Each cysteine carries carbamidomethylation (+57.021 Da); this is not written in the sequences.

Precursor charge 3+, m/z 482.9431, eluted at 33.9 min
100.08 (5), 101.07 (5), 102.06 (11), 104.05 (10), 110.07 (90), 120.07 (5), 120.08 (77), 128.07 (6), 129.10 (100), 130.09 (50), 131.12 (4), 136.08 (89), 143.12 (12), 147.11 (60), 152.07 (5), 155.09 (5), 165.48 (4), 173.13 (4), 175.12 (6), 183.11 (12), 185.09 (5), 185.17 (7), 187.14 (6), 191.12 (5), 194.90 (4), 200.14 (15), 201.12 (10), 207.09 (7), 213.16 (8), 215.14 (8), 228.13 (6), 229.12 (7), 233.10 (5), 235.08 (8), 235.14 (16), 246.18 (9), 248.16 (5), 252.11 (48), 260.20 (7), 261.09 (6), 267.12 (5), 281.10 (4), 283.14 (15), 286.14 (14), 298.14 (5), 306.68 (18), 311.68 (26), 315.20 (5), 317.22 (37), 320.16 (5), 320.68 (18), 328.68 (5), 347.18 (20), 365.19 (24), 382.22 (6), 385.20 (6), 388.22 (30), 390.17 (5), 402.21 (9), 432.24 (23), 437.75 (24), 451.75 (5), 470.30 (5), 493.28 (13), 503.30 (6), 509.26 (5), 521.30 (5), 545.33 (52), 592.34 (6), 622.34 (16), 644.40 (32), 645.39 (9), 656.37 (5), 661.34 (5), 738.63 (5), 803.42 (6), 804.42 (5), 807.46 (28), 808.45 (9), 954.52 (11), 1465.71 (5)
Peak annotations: y1 (147.11), y2 (260.20), y3 (317.22), y4 (432.24), y5 (545.33), y6 (644.40), y7 (807.46), y8 (954.52), b2 (252.11), b3 (365.19), b4 (493.28), b5 2+ (320.68), b6 (803.42), b6 2+ (402.21), b7 2+ (451.75), y1-H2O (129.10), y1-NH3 (130.09), b2-NH3 (235.08), b3-H2O (347.18), b5-H2O (622.34), b5-H2O 2+ (311.68), VI-CO internal (185.17), NI-CO internal (200.14), ID-CO internal (201.12), VI internal (213.16), NI internal (228.13), ID internal (229.12), IDG internal (286.14), NIKF internal (503.30), Imm-H (110.07), Imm-F (120.08), Imm-Y (136.08)
Plausible peptides:
  HNIKFYVIDGIK, probability 99%
Explained intensity: 72%; Bonds covered: 10 of 11; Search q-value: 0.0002; From protein: Pyruvate:ferredoxin oxidoreductase (nifJ, B0MBA7); Position in protein: 532-543; Precursor neutral mass: 1445.807 Da

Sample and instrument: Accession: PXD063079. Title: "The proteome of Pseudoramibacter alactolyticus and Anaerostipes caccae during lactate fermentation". The study's record names Anaerostipes caccae and Pseudoramibacter alactolyticus. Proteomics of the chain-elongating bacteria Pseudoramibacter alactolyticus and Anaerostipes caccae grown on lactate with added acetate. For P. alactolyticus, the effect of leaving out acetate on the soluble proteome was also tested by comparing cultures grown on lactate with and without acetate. Sample details: material: cells; time: mid-exponential phase. Peptides were produced with trypsin as the protease. How were the spectra acquired? On Q Exactive, using HCD.